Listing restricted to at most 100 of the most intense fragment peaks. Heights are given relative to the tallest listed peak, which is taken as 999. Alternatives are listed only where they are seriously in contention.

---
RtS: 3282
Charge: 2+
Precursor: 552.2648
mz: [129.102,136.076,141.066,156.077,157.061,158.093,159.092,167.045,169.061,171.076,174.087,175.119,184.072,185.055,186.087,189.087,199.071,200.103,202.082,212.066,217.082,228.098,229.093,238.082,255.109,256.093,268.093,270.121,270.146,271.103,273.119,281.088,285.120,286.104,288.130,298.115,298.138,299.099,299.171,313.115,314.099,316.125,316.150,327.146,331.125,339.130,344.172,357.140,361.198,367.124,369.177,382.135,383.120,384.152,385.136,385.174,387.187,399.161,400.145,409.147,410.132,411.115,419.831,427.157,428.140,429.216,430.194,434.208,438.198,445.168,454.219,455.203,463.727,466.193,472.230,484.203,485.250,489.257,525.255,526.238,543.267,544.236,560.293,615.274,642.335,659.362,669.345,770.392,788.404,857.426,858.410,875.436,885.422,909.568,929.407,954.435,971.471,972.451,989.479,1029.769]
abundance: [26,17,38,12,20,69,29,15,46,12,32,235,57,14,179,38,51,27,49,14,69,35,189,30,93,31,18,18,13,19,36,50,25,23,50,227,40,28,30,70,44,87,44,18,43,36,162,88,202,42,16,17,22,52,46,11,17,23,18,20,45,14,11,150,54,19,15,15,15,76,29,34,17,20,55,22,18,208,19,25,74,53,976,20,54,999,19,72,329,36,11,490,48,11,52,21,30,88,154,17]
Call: (+43.01)-ANSEVAQWR
How sure: near certain
Modified residues: carbamylation on the N-terminus | Theoretical neutral mass: 1102.5156 Da | Intensity explained: 78% | Bonds covered: 8 of 8 | Measured neutral mass: 1102.515 Da | Residues the ladder does not order: none
Peak annotations: 158.093 is y1-NH3+ | 159.092 is immonium W | 174.087 is internal-NS-CO | 175.119 is y1+ | 184.072 is internal-NS-H2O | 189.087 is internal-SE-CO | 199.071 is internal-SE-H2O | 200.103 is internal-AQ | 202.082 is internal-NS | 212.066 is b2-NH3+ | 217.082 is internal-SE | 229.093 is b2+ | 288.130 is a3+ | 298.115 is b3-H2O+ | 298.138 is internal-SEV-H2O | 299.099 is b3-NH3+ | 299.171 is internal-VAQ | 313.115 is internal-NSE-H2O | 316.125 is b3+ | 316.150 is internal-SEV | 331.125 is internal-NSE | 344.172 is y2-NH3+ | 361.198 is y2+ | 387.187 is internal-SEVA | 427.157 is b4-H2O+ | 428.140 is b4-NH3+ | 429.216 is y7-H2O++ | 430.194 is internal-NSEV | 445.168 is b4+ | 472.230 is y3-NH3+ | 485.250 is internal-VAQW | 489.257 is y3+ | 544.236 is b5+ | 560.293 is y4+ | 615.274 is b6+ | 642.335 is y5-NH3+ | 659.362 is y5+ | 770.392 is y6-H2O+ | 788.404 is y6+ | 857.426 is y7-H2O+ | 858.410 is y7-NH3+ | 875.436 is y7+ | 929.407 is b8+ | 971.471 is y8-H2O+ | 972.451 is y8-NH3+ | 989.479 is y8+

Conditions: The sample was prepared from Homo sapiens. Experimental condition: clinical group: histologically normal; time: fetal; material: heart; extract: basic reversed-phase peptide fractionation; method: basic reversed-phase fractionation, LTQ Orbitrap Elite; fraction: 06. The peptides come from proteins digested with trypsin. Note that fragmentation was by HCD.